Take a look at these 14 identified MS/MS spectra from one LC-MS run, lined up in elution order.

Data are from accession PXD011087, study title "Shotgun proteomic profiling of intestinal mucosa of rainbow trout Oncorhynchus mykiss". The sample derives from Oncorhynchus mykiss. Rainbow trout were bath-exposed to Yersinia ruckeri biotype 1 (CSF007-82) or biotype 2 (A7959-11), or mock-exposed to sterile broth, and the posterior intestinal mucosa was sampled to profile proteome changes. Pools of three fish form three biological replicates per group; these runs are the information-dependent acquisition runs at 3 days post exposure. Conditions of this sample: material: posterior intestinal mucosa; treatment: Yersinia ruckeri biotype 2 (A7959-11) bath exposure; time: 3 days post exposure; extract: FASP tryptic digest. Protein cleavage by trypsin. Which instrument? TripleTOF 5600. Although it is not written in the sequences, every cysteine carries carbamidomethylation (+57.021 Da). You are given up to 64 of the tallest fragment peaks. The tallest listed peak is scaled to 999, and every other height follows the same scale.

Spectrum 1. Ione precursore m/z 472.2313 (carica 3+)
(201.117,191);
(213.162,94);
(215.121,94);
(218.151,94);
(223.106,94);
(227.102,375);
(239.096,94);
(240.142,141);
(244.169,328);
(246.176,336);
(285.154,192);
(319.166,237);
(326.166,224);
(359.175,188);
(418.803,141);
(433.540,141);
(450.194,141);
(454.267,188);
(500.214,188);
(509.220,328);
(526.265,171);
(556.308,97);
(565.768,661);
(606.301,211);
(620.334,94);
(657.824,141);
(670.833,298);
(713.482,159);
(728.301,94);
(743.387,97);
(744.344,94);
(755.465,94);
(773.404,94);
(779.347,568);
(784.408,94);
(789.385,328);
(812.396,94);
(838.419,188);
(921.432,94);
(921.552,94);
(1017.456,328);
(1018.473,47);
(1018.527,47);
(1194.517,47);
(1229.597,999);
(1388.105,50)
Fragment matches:
285.154  b3
319.166  y3
450.194  y8-NH3^2
500.214  y9-H2O^2
509.220  y9^2
565.768  y10^2
606.301  y11-H2O^2
670.833  y12-NH3^2
779.347  y7
1017.456  y9
1229.597  y11
First choice: GQVITHTTEEGDK
Match probability: 90%
Matched intensity: 46%

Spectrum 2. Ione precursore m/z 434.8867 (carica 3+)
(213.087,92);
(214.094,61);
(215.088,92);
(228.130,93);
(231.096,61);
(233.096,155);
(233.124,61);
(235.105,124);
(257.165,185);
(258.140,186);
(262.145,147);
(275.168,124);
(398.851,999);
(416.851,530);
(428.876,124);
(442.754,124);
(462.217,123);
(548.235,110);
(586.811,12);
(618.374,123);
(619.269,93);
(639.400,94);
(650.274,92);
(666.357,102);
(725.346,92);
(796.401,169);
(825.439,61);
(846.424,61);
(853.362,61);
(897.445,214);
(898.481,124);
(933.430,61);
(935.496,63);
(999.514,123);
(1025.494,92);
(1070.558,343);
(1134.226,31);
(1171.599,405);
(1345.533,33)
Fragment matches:
215.088  b2-H2O
233.096  b2
258.140  y2-NH3
275.168  y2
428.876  parent-H2O^3
442.754  y8^2
999.514  y9
1070.558  y10
1171.599  y11
First choice: MTADGRLPADQK
Match probability: 90%
Matched intensity: 29%
Protein's organism: Oncorhynchus mykiss

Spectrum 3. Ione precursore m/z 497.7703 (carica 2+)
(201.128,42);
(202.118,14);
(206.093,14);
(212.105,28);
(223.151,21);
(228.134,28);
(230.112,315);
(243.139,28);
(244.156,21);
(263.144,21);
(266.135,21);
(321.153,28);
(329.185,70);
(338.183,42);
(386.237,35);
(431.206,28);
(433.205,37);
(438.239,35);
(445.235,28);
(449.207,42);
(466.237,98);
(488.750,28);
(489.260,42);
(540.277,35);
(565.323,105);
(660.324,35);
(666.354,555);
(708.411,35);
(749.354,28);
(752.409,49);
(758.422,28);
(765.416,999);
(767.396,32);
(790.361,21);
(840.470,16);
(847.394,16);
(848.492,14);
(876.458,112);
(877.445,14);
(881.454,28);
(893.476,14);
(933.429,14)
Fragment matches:
202.118  a2
212.105  b2-H2O
228.134  internal QV
230.112  b2
321.153  y2-NH3
329.185  b3
338.183  y2
438.239  y7-H2O^2
449.207  y3-NH3
466.237  y3
489.260  parent-NH3^2
666.354  y5
765.416  y6
876.458  y7-NH3
893.476  y7
First choice: TQVTVQYR
Match probability: 99%
Matched intensity: 75%

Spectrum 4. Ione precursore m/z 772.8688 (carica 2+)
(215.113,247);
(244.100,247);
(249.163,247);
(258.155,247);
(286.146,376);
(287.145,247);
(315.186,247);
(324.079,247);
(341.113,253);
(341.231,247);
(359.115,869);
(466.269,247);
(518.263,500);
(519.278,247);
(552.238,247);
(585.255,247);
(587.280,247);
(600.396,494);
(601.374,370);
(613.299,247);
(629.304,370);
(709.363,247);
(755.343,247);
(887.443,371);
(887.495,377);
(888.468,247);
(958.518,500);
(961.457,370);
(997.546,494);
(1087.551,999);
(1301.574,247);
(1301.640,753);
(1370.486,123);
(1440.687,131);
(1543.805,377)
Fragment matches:
341.113  b3-H2O
359.115  b3
518.263  y4
629.304  y5-NH3
958.518  y8
1087.551  y9
1301.640  y11
First choice: NEDVEALQQQQSR
Match probability: 90%
Matched intensity: 35%

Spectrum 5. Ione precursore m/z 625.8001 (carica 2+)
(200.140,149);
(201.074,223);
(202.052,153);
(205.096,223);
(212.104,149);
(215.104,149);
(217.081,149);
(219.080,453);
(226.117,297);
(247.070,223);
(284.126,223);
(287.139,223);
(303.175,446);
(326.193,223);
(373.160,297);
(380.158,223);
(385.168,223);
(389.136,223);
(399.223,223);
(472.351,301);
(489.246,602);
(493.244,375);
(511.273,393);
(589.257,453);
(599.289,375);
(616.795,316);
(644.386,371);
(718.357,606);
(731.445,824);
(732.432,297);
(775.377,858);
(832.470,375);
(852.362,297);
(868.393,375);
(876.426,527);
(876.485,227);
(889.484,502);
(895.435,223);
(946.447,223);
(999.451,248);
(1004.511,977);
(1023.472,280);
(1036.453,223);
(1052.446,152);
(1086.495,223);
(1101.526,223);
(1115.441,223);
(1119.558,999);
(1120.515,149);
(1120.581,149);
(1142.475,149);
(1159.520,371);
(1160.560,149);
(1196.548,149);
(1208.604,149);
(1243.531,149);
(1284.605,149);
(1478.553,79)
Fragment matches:
219.080  a2
247.070  b2
472.351  y4
616.795  parent-H2O^2
644.386  y6
832.470  y8
889.484  y9
1004.511  y10
1101.526  y11-H2O
1119.558  y11
First choice: MDDGTSGDLLVK
Match probability: 99%
Matched intensity: 26%

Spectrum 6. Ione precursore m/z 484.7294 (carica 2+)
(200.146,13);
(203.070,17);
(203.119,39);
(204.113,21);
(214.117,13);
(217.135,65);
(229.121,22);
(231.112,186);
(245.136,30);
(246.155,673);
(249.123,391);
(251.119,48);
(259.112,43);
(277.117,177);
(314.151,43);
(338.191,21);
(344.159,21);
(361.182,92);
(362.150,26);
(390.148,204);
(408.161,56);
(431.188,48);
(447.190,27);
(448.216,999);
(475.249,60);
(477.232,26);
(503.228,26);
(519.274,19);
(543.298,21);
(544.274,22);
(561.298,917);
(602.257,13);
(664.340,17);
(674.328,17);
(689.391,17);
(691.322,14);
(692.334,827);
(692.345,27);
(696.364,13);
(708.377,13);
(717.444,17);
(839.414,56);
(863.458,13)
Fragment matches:
246.155  y2
249.123  a2
259.112  b2-H2O
277.117  b2
344.159  y3-NH3
361.182  y3
390.148  b3-H2O
408.161  b3
431.188  y4-NH3
447.190  internal MISD
448.216  y4
503.228  b4-H2O
543.298  y5-H2O
544.274  y5-NH3
561.298  y5
674.328  y6-H2O
692.334  y6
839.414  y7
First choice: EFMISDAR
Match probability: 99%
Matched intensity: 85%

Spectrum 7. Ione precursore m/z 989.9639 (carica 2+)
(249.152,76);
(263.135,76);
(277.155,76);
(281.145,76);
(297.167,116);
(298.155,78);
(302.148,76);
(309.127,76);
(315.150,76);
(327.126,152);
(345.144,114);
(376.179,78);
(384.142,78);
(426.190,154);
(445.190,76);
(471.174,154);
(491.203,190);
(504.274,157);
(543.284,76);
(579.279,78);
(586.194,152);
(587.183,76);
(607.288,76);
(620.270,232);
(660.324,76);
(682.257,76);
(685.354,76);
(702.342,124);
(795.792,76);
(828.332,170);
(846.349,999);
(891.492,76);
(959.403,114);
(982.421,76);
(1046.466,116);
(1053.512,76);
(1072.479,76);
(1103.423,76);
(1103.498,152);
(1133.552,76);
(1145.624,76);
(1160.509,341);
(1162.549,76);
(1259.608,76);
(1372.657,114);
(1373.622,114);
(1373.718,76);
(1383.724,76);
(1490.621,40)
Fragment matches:
277.155  internal YL
327.126  b3-H2O
345.144  b3
376.179  y4
426.190  b4-H2O
471.174  internal PEED
491.203  y5
702.342  b6-H2O
828.332  y8-H2O
846.349  y8
1046.466  y10
1103.498  y11
1160.509  y12
1372.657  y14
First choice: ESQVYLVGGSIPEEDDGGK
Match probability: 90%
Matched intensity: 49%

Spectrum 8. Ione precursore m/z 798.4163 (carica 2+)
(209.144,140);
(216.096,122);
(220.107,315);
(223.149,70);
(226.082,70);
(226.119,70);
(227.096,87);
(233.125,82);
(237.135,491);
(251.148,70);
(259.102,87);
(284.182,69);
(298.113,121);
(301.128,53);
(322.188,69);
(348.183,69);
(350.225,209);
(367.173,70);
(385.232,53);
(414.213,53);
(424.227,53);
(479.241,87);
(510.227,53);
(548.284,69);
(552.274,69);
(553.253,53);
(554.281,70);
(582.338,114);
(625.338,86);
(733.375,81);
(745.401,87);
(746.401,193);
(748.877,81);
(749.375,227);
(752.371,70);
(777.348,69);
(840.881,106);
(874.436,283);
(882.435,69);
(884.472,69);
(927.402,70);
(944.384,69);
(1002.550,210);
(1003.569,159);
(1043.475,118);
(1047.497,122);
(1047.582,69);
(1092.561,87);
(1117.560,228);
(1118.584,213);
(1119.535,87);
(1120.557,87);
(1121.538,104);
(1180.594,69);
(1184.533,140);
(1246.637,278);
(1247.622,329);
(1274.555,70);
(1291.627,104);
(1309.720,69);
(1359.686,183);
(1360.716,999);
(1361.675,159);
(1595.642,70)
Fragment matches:
209.144  a2
237.135  b2
322.188  y2
350.225  b3
582.338  y4
745.401  y5
748.877  y11^2
874.436  y6
1002.550  y7
1117.560  y8
1359.686  y10
First choice: VHLEDKEYFLFR
Match probability: 99%
Matched intensity: 25%

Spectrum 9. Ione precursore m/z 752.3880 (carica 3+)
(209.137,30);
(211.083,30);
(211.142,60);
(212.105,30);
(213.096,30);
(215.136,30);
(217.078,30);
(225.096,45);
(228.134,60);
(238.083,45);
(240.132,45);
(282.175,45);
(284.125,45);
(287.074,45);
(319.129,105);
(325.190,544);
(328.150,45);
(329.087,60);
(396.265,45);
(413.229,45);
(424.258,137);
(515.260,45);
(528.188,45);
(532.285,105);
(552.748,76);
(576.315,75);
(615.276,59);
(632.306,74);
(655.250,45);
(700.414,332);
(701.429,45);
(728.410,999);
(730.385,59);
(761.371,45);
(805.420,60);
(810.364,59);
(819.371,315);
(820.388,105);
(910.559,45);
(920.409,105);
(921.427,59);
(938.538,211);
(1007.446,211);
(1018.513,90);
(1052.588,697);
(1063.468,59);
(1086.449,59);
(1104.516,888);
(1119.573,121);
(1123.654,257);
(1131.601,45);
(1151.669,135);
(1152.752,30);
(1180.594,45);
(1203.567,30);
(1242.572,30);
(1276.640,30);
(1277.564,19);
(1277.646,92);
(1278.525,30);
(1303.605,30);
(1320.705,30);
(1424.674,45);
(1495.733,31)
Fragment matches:
211.142  internal PL
228.134  internal LN
328.150  internal TPE
413.229  b7^2
515.260  b4-NH3
532.285  b4
552.748  y10^2
700.414  a6
728.410  b6
819.371  y7
920.409  y8
938.538  b8
1007.446  y9
1052.588  b9
1104.516  y10
1123.654  a10
1151.669  b10
1203.567  y11
First choice: RFEVPVPLNVPSTPETDETK
Match probability: 90%
Matched intensity: 61%

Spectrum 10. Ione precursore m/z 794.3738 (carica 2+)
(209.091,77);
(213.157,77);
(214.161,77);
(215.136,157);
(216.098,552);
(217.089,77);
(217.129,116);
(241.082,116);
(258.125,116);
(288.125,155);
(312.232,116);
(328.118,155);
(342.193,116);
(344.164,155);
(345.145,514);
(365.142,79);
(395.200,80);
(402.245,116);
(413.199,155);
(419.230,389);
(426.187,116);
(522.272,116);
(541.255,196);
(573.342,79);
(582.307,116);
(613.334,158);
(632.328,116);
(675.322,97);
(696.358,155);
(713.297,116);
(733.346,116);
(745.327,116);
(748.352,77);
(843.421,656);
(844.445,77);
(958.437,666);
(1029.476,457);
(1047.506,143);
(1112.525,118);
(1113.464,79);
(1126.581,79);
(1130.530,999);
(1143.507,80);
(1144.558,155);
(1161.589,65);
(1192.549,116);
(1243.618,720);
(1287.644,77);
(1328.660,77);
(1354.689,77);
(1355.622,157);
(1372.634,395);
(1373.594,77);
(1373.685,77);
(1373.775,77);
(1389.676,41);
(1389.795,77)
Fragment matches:
216.098  b2
328.118  b3-NH3
345.145  b3
541.255  b5-H2O
582.307  y4
696.358  y5
745.327  b7
843.421  y6
958.437  y7
1029.476  y8
1112.525  y9-H2O
1130.530  y9
1243.618  y10
1355.622  y11-NH3
1372.634  y11
First choice: SQEITADFNYPFR
Match probability: 99%
Matched intensity: 57%

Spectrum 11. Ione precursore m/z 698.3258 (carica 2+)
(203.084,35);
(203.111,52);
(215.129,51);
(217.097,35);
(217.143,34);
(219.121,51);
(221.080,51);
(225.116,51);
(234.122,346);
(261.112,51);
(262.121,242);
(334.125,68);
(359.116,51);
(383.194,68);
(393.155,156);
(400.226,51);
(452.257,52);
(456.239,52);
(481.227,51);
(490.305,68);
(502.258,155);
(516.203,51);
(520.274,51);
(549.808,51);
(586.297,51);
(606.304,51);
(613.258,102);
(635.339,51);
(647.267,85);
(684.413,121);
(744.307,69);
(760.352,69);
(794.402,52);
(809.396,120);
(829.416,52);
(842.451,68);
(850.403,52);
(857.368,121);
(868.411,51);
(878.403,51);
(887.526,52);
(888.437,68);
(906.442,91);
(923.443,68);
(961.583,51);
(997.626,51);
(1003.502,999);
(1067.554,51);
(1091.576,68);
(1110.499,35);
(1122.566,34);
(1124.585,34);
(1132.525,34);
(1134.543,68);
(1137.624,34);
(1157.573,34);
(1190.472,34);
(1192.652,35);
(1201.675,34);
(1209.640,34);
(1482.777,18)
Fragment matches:
234.122  a2
262.121  b2
393.155  b3
502.258  y9^2
520.274  y4
809.396  y7
888.437  y8-H2O
906.442  y8
1003.502  y9
1134.543  y10
First choice: NFMPPGMTEMLK
Match probability: 90%
Matched intensity: 46%

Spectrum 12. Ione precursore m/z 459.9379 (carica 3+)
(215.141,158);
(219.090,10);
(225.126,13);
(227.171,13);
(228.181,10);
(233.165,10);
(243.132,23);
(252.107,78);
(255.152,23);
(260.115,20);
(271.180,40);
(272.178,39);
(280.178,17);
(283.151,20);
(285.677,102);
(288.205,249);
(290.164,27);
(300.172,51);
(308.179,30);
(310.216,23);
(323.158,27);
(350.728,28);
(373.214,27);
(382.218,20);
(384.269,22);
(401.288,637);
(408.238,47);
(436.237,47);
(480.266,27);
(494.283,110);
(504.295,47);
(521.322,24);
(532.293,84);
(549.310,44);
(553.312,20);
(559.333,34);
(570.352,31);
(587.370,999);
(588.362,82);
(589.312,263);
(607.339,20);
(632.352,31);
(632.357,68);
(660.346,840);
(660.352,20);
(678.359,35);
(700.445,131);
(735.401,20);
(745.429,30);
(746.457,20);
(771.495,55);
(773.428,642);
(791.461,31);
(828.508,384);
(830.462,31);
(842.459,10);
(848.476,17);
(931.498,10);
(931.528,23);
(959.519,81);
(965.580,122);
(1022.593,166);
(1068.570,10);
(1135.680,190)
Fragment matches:
215.141  a2
225.126  b2-H2O
243.132  b2
271.180  y2-NH3
272.178  internal IW-CO
285.677  y4-NH3^2
288.205  y2
300.172  internal IW
350.728  y5^2
401.288  y3
480.266  b9-H2O^2
532.293  b5-H2O
587.370  y4
589.312  b6-H2O
660.346  b7-H2O
678.359  b7
700.445  y5
771.495  y6
773.428  b8-H2O
828.508  y7
959.519  b9-H2O
965.580  y8
1022.593  y9
1135.680  y10
First choice: ELLGHGAIWLLR
Match probability: 99%
Matched intensity: 82%

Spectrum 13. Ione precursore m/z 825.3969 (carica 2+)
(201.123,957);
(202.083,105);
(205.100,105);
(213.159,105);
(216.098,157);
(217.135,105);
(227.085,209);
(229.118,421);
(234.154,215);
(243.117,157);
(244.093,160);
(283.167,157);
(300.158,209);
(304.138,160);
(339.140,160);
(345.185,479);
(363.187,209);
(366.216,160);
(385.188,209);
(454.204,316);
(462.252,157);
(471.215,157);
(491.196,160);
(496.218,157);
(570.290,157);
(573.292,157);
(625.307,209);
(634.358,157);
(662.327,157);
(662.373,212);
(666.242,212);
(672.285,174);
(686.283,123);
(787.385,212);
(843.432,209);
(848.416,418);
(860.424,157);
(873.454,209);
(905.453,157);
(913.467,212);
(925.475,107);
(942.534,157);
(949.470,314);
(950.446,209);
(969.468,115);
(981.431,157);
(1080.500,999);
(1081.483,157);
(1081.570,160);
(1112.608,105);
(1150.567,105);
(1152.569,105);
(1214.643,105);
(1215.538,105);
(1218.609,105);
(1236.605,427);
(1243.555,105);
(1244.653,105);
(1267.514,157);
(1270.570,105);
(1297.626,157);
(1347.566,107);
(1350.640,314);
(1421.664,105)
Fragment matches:
201.123  a2
229.118  b2
300.158  b3
363.187  y3
462.252  y4
471.215  b5
570.290  b6
573.292  y5-H2O
662.327  y6
848.416  y7
949.470  y8
1080.500  y9
1236.605  y11
1270.570  b12-NH3
1350.640  y12
1421.664  y13
First choice: DLANGVMTWAEVESK
Match probability: 99%
Matched intensity: 40%

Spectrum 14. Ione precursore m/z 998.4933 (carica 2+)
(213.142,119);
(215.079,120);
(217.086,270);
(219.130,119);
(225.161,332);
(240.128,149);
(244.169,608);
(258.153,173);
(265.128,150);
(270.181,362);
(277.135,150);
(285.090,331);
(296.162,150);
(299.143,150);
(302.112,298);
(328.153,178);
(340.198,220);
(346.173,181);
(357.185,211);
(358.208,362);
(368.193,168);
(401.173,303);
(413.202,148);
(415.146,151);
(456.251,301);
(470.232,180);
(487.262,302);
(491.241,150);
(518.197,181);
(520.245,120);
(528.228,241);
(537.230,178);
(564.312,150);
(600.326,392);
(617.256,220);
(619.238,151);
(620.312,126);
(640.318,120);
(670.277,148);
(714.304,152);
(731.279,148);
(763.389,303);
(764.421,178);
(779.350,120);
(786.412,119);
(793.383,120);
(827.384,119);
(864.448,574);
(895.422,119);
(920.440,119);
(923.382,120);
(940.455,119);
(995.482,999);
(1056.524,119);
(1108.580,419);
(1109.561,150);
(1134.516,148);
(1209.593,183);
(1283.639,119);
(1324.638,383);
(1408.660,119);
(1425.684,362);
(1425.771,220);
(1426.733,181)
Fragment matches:
244.169  y2
270.181  b3
340.198  y3-H2O
358.208  y3
470.232  y4-NH3
600.326  y5
763.389  y6
864.448  y7
995.482  y8
1108.580  y9
1324.638  y11
1408.660  y12-NH3
1425.684  y12
First choice: GIVWDTDTLMTYLENPK
Match probability: 99%
Matched intensity: 38%
Protein's organism: Oncorhynchus mykiss